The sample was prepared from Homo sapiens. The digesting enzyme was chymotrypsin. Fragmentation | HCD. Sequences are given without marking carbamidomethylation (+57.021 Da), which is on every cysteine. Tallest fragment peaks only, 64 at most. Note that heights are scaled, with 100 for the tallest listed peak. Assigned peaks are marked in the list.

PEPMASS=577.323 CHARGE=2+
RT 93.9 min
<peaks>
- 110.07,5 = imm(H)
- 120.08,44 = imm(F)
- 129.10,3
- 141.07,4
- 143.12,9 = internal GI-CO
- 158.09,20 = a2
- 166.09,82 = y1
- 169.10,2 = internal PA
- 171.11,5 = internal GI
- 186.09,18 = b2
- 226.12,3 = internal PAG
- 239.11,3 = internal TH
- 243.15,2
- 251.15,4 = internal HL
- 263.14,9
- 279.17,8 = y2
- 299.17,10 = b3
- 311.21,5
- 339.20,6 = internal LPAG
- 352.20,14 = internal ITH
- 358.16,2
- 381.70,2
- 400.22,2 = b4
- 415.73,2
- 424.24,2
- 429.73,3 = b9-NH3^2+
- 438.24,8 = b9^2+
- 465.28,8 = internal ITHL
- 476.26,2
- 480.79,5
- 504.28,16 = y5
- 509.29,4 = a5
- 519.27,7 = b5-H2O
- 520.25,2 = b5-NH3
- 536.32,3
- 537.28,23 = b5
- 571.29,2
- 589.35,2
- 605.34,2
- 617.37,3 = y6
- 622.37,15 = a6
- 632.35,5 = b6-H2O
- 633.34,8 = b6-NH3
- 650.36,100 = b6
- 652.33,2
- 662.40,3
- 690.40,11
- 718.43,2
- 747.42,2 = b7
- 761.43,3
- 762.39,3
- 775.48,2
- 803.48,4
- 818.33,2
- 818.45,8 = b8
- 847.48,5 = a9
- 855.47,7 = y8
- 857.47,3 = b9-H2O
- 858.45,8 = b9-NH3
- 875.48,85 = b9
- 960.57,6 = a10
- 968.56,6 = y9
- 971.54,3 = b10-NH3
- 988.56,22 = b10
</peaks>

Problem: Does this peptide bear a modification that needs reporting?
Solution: No, nothing to report.

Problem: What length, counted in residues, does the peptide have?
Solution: 11 amino acid residues.

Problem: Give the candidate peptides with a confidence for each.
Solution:
#1 NAITHLPAGIF	0.99